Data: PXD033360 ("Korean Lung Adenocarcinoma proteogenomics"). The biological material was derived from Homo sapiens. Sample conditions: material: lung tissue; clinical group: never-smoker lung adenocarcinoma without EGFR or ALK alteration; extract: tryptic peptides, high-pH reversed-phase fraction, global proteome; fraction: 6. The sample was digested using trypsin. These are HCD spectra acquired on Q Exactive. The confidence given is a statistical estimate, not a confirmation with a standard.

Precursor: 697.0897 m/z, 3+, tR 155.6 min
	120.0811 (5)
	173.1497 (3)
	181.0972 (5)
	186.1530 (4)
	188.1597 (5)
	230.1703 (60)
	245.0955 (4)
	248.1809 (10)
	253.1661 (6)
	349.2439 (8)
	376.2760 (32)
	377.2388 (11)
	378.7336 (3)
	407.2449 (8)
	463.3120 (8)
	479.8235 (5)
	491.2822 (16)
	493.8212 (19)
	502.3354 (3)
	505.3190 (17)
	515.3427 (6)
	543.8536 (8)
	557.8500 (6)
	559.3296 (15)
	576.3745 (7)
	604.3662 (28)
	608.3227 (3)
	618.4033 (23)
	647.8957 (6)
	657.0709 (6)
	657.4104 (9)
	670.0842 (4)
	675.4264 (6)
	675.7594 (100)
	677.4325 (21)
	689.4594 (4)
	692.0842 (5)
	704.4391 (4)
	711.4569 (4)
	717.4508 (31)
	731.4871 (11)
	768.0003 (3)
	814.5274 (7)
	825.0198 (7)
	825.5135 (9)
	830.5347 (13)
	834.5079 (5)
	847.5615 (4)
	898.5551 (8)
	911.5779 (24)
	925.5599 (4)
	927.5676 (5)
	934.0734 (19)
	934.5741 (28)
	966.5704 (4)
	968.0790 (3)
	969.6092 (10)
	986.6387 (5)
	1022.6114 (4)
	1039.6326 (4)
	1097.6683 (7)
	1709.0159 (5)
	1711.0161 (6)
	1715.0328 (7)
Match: (tmt)-FNLILRQPM(ox)ILEK(tmt)
ID confidence: firm
PTMs: a TMT 6/10/11-plex tag on the N-terminus, oxidation on M9 and a TMT 6/10/11-plex tag on K13
Formula: C91[13C]8H167N21[15N]2O23S
Theoretical neutral mass: 2088.2535 Da
Mass error: -3.0 ppm
Bond coverage: 11 of 12
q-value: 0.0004
Taxon: Homo sapiens
Order not shown by the fragments: P8-M9
Assigned peaks: {"y(1)": 376.2760, "y(2)": 505.3190, "y(2)++": 253.1661, "y(3)": 618.4033, "y(4)": 731.4871, "b(1)": 377.2388, "b(2)": 491.2822, "b(3)": 604.3662, "b(4)": 717.4508, "b(5)": 830.5347, "b(6)": 986.6387, "b(6)++": 493.8212, "b(7)++": 557.8500, "y(5)-CH4SO": 814.5274, "y(6)-CH4SO": 911.5779, "y(7)-CH4SO": 1039.6326, "b(6)-NH3": 969.6092, "b(7)-NH3": 1097.6683, "a(1)": 349.2439, "a(3)": 576.3745, "a(4)": 689.4594, "parent-CH4SO+++": 675.7594, "imm. F": 120.0811, "intact tag": 230.1703}